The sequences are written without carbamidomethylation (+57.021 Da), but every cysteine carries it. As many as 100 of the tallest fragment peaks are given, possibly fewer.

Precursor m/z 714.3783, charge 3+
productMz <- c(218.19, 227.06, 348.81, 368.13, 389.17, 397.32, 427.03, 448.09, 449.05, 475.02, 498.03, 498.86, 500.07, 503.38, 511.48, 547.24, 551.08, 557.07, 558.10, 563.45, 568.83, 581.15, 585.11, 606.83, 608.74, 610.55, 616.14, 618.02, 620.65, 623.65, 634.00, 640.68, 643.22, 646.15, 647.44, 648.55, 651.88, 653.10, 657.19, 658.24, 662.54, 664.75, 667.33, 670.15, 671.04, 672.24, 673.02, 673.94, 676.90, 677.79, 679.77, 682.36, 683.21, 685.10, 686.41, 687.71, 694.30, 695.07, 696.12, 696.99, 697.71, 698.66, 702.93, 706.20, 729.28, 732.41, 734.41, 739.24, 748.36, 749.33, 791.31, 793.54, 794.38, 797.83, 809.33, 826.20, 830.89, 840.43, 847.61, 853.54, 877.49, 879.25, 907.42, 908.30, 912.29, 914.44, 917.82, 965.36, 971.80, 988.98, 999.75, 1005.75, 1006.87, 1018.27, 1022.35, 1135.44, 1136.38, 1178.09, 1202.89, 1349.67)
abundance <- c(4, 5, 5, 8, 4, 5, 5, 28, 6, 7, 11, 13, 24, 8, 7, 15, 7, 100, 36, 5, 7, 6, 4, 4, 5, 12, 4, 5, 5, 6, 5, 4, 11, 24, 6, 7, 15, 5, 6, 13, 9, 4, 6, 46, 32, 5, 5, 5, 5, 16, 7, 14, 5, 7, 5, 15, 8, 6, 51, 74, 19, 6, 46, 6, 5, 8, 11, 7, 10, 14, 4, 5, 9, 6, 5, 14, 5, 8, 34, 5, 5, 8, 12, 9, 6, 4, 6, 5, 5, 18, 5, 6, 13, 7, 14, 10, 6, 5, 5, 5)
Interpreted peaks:
  218.19 y2
  448.09 y4
  449.05 y4 isotope
  547.24 y5
  646.15 y6
  696.12 y13++
  748.36 b13++
  847.61 b15++
  907.42 y8
  908.30 y8 isotope
  965.36 b8
  988.98 b18-H2O++
  1022.35 b9
  1135.44 b10
  1136.38 b10 isotope
Candidate peptides:
  YSVNTWTIGIVNFVVETAK, probability 0.99
Theoretical neutral mass: 2140.1205 Da; Bond coverage: 9 of 18; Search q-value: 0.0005; From protein: Uncharacterized protein (PIBRA_LOCUS1046, A0A9P0SW69); Observed mass: 2140.113 Da; Residues whose order the peaks leave open: Y1-W6, T7-I8, N12-F13, E16-T17, A18-K19

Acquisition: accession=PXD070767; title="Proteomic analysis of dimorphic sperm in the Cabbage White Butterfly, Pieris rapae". Origin (species): Pieris rapae rapae. The study characterizes the sperm proteome of the Cabbage White butterfly, comparing fertilizing eupyrene sperm with anucleate apyrene sperm. Sperm morphs were separated by panning from wild-caught adult males, pooled three males per biological replicate (six per morph), and analyzed label-free with technical replicates. The sample: health: wild-caught adult male. Proteolysis: trypsin. MS instrument: Orbitrap Fusion Lumos | fragmentation: CID. Low-resolution MS/MS; allow 0.5 m/z on fragment masses.